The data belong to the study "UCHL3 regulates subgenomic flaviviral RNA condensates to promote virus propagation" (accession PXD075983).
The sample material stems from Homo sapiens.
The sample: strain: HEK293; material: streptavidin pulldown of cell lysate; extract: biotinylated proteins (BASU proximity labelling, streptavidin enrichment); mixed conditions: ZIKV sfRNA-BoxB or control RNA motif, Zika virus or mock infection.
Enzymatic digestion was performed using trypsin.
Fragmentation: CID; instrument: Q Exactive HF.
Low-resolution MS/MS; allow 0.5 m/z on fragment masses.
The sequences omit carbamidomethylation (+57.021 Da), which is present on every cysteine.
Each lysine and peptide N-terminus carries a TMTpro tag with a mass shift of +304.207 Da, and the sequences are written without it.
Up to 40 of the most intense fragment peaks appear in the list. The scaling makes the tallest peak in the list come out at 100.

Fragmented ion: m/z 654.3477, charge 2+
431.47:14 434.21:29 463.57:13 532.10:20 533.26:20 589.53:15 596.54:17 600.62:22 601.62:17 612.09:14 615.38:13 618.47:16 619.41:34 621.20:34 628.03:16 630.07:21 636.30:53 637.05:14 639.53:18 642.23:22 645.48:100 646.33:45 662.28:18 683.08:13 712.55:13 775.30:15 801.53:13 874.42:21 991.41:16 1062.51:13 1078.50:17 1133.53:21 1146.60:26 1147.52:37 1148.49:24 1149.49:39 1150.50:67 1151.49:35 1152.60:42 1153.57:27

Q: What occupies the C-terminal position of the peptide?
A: R, that is, arginine.

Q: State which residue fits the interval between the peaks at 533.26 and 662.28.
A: For a gap of 129.02, the match is glutamate (E), with residue mass 129.04.

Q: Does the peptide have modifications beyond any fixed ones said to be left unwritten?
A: No modifications to list.

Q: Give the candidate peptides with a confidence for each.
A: EVENSQAAR
Confidence in the match: secure

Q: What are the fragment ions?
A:
ion	m/z
b1	434.21
y5	532.10
b2	533.26
precursor-H2O++	645.48
y6	646.33
b3	662.28
y7	775.30
y8	874.42
b6	991.41
b7	1062.51
b8	1133.53

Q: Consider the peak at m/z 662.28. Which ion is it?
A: Peak at m/z 662.28, assigned b3: the first 3 residues (EVE), charge 1+.

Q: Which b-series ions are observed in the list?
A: b1, b2, b3, b6, b7 and b8.